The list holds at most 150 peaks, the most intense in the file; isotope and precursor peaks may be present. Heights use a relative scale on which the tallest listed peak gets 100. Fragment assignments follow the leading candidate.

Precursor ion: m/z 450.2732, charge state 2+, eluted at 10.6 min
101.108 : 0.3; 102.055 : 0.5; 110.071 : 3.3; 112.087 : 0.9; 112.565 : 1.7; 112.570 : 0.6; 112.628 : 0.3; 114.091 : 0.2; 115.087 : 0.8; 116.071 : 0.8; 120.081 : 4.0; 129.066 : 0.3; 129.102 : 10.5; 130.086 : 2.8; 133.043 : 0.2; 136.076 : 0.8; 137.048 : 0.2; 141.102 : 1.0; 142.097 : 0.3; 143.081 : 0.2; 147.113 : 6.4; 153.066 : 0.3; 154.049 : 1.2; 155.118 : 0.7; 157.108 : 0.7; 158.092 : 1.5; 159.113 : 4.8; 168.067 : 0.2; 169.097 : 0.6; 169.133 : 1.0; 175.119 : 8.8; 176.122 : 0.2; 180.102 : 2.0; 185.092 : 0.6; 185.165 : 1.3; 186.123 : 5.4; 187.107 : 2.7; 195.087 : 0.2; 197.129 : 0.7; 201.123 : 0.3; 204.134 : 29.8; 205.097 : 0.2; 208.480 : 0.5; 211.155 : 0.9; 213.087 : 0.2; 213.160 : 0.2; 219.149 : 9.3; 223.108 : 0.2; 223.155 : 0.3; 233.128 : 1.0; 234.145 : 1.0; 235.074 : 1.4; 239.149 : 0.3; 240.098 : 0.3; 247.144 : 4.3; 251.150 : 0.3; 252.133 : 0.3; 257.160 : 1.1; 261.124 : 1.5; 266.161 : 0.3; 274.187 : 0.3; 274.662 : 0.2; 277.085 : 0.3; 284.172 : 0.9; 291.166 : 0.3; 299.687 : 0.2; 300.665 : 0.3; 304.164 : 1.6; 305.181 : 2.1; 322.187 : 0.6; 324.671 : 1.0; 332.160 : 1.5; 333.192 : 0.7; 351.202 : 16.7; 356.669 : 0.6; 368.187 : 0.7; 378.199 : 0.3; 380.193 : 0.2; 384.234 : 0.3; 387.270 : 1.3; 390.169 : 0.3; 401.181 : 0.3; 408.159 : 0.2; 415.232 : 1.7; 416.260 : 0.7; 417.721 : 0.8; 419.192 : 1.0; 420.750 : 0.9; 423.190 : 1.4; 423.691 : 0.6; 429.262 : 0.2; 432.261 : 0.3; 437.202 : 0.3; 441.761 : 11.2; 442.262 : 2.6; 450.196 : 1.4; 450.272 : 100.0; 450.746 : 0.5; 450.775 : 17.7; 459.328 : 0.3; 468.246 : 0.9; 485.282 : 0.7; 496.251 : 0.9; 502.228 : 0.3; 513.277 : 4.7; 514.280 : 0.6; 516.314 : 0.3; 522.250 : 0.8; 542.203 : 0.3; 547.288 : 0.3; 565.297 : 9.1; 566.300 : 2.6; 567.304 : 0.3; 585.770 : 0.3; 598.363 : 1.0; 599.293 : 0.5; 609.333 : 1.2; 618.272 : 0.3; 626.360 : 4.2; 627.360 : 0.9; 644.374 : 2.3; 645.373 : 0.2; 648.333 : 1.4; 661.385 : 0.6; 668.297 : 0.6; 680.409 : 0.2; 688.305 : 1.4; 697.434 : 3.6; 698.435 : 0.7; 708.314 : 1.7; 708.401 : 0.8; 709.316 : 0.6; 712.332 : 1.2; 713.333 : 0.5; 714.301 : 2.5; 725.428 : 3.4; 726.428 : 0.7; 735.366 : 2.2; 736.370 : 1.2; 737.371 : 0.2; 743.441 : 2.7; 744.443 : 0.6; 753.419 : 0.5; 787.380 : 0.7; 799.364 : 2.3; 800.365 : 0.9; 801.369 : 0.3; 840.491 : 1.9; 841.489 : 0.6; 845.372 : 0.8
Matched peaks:
175.12,y(1) +R
274.19,y(2) +V
387.27,y(3) +I
516.31,y(4) +E
644.37,y(5) +Q
743.44,y(6) +V
384.23,b(3) +RVQ
513.28,b(4) +E
626.36,b(5) +I
725.43,b(6) +V
157.11,y(1)-H2O
158.09,y(1)-NH3
257.16,y(2)-NH3
239.15,b(2)-NH3
496.25,b(4)-NH3
609.33,b(5)-NH3
708.40,b(6)-NH3
485.28,a(4)
598.36,a(5)
697.43,a(6)
441.76,precursor-NH3++
450.27,precursor++
102.06,imm. E
112.09,imm. R-NH3
176.12,y(1) M+1
442.26,precursor-NH3++ M+1
450.78,precursor++ M+1
514.28,b(4) M+1
627.36,b(5) M+1
645.37,y(5) M+1
698.44,a(6) M+1
726.43,b(6) M+1
744.44,y(6) M+1
Best match: RVQEIVR (very high)
Formula: C38H70N14O11 | Precursor error: -3.3 ppm | Share of listed intensity explained: 49% | Source protein: Pseudouridylate synthase RPUSD4, mitochondrial (RPUSD4, Q96CM3) | Location: 72-78 | Neutral mass: 898.532 Da | Stretches of unproven order: none
Probably co-isolated: LM(+15.99)ELHGEGSSSGK (3+, m/z 449.88): y(1) 147.11, y(2) 204.13, y(3) 291.17, y(4) 378.20, b(3) 390.17, y(6) 522.25, y(8) 708.31, y(9) 845.37

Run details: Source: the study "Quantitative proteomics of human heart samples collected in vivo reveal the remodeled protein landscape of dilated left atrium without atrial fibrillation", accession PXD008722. Sampled organism(s): Homo sapiens. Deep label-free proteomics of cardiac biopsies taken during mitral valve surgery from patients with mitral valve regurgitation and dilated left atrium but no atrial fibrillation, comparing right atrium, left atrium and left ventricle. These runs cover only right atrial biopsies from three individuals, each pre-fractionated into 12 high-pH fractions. The sample: material: right atrium biopsy; clinical group: mitral valve regurgitation; fraction: 11. Protein cleavage by trypsin. Fragmentation by HCD; spectra measured on Q Exactive.